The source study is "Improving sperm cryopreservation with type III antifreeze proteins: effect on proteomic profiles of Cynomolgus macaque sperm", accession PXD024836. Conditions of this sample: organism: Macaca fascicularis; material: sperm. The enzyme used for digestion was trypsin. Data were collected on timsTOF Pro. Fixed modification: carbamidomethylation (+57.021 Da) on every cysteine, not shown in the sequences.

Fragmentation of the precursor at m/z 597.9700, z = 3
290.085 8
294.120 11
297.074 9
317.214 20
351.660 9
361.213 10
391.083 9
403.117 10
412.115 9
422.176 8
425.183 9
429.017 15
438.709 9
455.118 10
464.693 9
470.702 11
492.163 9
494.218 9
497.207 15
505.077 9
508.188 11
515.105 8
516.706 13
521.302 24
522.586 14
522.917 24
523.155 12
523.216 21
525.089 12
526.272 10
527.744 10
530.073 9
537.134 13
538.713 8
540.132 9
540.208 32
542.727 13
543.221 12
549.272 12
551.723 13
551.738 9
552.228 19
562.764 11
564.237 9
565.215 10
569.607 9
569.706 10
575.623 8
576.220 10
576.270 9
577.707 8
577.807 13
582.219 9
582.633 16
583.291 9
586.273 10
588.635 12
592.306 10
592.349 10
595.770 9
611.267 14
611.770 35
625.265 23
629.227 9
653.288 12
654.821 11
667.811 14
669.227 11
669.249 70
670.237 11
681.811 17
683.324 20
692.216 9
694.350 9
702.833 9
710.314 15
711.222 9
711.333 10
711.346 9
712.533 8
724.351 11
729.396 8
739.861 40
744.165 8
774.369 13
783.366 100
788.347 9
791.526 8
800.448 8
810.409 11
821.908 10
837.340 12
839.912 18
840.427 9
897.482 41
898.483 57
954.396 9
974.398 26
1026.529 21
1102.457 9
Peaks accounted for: y17²⁺ at 783.366, y9 at 897.482, y16²⁺ at 739.861, y17³⁺+i at 522.917, y5 at 521.302, y10 at 1026.529, y3 at 317.214, y18²⁺ at 839.912, y17³⁺ at 522.586, y17-H2O²⁺ at 774.369, parent-NH3³⁺ at 592.306, y6 at 592.349, y15-NH3²⁺ at 702.833, y15²⁺ at 711.346, y7 at 729.396, y8 at 800.448
Best hit: LLSGGGSGHEPAHAGFIGK
Assignment confidence: very high
Monoisotopic mass: 1790.9064 Da | Precursor error: -10.2 ppm | Explained intensity: 25% | Bonds covered: 11 of 18 | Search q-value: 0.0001 | Specificity: one end was not made by the enzyme